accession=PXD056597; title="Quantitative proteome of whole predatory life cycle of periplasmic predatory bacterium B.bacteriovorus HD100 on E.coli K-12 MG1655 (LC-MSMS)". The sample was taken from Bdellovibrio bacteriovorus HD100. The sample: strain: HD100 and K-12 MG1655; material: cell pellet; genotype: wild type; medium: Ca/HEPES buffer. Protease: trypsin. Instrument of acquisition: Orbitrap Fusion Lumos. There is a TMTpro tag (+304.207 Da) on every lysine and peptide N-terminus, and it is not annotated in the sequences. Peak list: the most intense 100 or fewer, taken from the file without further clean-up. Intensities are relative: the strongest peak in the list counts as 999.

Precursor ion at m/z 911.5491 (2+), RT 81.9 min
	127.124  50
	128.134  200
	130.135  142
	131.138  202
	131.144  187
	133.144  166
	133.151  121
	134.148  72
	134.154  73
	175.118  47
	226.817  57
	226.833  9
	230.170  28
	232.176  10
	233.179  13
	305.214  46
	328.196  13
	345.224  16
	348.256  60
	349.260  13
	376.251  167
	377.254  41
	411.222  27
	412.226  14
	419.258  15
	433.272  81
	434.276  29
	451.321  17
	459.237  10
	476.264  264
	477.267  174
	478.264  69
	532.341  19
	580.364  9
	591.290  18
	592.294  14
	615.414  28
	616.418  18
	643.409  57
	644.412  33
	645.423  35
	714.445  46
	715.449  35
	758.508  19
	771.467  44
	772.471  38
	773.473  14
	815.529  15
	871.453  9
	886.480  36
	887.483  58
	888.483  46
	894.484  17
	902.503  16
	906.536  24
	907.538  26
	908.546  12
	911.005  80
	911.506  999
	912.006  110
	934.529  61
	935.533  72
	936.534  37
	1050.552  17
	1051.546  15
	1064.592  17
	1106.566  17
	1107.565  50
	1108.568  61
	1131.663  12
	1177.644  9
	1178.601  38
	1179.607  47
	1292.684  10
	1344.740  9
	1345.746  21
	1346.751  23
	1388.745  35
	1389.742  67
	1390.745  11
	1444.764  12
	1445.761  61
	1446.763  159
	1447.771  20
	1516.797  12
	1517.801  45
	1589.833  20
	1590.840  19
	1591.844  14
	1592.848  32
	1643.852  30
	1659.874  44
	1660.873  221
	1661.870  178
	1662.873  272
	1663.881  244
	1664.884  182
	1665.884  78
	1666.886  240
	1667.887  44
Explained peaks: 451.321 y1 +K, 580.364 y2 +E, 894.484 y5 +ENA, 1064.592 y7 +GI, 419.258 b1 +N, 532.341 b2 +L, 645.423 b3 +L, 758.508 b4 +L, 815.529 b5 +G, 305.214 cleaved tag, 127.124 reporter ion, 128.134 reporter ion, 130.135 reporter ion, 131.138 reporter ion, 131.144 reporter ion, 133.144 reporter ion, 133.151 reporter ion, 134.148 reporter ion, 134.154 reporter ion
Best match: NLLLGIENAEK [0.90]
Modified residues: only the fixed ones; Calculated mass: 1821.0857 Da; Matched intensity: 21%; Bond coverage: 8 of 10; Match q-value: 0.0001; From protein: Adventurous gliding motility protein U (Bd2374, Q6MKL4); Residues the ladder does not order: E7-A9
Another precursor seems to contribute: AGPLAGYPVVDMGIR (2+, m/z 910.51): 175.118 y1, 345.224 y3, 433.272 b2, 476.264 y4, 591.290 y5, 643.409 b4, 714.445 b5, 771.467 b6, 886.480 y8, 934.529 b7, 1106.566 y10, 1344.740 b11, 1444.764 y14